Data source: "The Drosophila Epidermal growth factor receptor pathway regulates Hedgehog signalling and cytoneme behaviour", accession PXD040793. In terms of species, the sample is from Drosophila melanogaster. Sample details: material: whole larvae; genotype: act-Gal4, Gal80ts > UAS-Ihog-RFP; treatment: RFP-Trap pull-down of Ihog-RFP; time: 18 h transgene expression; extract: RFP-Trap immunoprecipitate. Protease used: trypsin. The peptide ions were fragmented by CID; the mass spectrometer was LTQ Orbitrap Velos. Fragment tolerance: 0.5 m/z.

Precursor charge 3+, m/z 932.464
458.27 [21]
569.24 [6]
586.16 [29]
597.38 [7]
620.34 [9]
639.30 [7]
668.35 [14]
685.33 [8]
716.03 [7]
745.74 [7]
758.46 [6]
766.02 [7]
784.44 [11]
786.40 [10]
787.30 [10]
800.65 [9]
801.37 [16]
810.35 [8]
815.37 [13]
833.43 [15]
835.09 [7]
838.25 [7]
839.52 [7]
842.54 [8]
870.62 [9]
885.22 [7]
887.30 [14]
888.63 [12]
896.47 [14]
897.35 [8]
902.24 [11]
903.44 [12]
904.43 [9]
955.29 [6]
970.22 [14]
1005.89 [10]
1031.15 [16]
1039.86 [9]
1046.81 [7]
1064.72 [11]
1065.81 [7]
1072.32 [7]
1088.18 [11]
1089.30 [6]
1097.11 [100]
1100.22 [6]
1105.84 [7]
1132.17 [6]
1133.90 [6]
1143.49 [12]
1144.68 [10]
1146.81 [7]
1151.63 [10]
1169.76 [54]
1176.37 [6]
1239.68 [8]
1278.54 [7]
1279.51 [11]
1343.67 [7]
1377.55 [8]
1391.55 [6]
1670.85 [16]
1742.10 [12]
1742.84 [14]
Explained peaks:
458.27 y3+ +PE(+57.02)R
586.16 y4+ +Q
786.40 y6+ +SL
887.30 y7+ +T
1176.37 y9+ +C(+57.02)E
1064.72 y18++
1100.22 y19++ +A
597.38 b6+
668.35 b7+ +A
1278.54 b13+
1377.55 b14+ +V
745.74 b15++ +L
810.35 b16++ +E
1005.89 b19++ +C(+57.02)ET
1169.76 b22++ +SLQ
801.37 b16-H2O++
1039.86 b20-H2O++
Peptide call: APESLVAPLGDEVVLEC(+57.02)ETSLQPE(+57.02)R
Assignment confidence: weak, 40%
Alternatives: none of these, weak, 60%
Precursor neutral mass: 2794.370 Da